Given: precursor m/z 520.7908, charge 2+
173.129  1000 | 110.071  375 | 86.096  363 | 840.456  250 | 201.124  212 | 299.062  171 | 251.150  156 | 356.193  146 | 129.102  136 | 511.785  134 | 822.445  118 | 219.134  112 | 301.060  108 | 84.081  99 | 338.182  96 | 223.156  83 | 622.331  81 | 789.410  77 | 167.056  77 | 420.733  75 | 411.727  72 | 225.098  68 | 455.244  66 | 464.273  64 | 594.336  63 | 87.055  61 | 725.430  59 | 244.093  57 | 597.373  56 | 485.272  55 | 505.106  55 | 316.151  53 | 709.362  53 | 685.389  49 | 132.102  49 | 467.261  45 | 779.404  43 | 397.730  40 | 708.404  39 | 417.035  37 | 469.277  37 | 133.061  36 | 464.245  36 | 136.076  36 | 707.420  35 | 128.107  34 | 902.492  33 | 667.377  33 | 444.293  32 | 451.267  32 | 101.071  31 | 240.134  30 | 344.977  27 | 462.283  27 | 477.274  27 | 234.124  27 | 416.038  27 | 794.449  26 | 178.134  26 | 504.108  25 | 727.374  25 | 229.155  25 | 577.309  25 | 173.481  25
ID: SLDQKLHSI (confidence 99%)
Share of listed intensity explained: 72% | Cleavages seen: 8 of 8 | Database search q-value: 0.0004 | Protein: Arylsulfatase K (ARSK, Q6UWY0) | Protein's organism: Homo sapiens | Precursor neutral mass: 1039.567 Da
Ion assignments: 173.129 a2, 110.071 imm. H, 86.096 imm. L/I, 840.456 y7, 201.124 b2, 251.150 internal LH, 356.193 y3, 511.785 precursor-H2O++, 822.445 b7, 219.134 y2, 84.081 imm. K-NH3, 338.182 y3-H2O, 223.156 internal LH-CO, 420.733 y7++, 411.727 b7++, 225.098 internal HS, 455.244 b8++, 725.430 y6, 244.093 internal DQ, 597.373 y5, 485.272 internal LDQK, 316.151 b3, 685.389 b6, 132.102 y1, 708.404 y6-NH3, 469.277 y4, 707.420 y6-H2O, 667.377 b6-H2O, 451.267 y4-H2O, 101.071 imm. Q, 477.274 y8++, 794.449 a7

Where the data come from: Sample species: Homo sapiens. Sample details: run type: fraction series; strain: SK-N-MC expressing HLA-A*02:01; material: cells; health: Ewing sarcoma; treatment: interferon gamma; dose: 100 IU/mL; time: 24 h; extract: HLA class I peptides (bb7.2 immunoprecipitation); fraction: 7. No protease digestion was performed before the peptides were measured. Fragment spectra were generated by HCD and measured on Orbitrap Fusion.